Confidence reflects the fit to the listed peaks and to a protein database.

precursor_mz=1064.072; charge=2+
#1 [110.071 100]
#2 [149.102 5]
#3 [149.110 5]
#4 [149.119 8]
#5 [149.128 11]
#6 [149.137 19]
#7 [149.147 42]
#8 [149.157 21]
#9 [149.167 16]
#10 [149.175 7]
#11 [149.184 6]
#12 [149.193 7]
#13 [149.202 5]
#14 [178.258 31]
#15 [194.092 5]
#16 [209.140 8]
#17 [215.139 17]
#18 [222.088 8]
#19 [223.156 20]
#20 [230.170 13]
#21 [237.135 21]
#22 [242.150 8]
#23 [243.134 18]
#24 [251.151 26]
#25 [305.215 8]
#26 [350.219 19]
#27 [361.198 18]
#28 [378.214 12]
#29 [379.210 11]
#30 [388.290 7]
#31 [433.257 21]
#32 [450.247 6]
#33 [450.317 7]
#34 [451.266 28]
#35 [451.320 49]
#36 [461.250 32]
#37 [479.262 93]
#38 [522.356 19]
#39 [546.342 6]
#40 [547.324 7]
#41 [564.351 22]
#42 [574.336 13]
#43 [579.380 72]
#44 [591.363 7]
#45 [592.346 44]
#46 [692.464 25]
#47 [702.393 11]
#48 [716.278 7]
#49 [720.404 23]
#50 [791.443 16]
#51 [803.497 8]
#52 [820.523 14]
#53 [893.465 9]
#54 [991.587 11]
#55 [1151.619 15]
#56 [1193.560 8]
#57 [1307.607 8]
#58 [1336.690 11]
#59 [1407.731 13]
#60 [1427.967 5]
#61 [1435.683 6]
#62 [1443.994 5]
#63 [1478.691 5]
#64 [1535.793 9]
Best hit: EIVHIQAGQC[+57.0215]GNQIGAK[+304.2071] (weak); else EIVHLQAGQC[+57.0215]GNQIGAK[+304.2071] (weak)
The I/L forms fit the peaks equally well.
Neutral mass: 2126.129 Da
Identified fragments (first sequence):
ion	m/z
imm H	110.07
internal VH-CO	209.14
a2+	215.14
internal HI-CO	223.16
internal VH	237.14
internal IQ	242.15
b2+	243.13
internal HI	251.15
intact tag	305.22
internal IVH	350.22
internal HIQ	379.21
internal HIQA	450.25
a4+	451.27
y1+	451.32
b4-H2O+	461.25
b4+	479.26
y2+	522.36
a5+	564.35
b5-H2O+	574.34
y3+	579.38
b5+	592.35
y4+	692.46
b6-H2O+	702.39
b6+	720.40
b7+	791.44
y5-NH3+	803.50
y5+	820.52
y14++	893.47
y7+	991.59
y8+	1151.62
b11+	1193.56
b12+	1307.61
y10+	1336.69
y11+	1407.73
b13+	1435.68
y12+	1535.79

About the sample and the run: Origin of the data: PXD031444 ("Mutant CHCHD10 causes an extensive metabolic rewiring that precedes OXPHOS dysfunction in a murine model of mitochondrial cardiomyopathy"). The sample derives from Mus musculus. Conditions of this sample: material: heart. Enzyme used for proteolysis: trypsin. Precursors were fragmented using HCD; instrument: Orbitrap Fusion Lumos.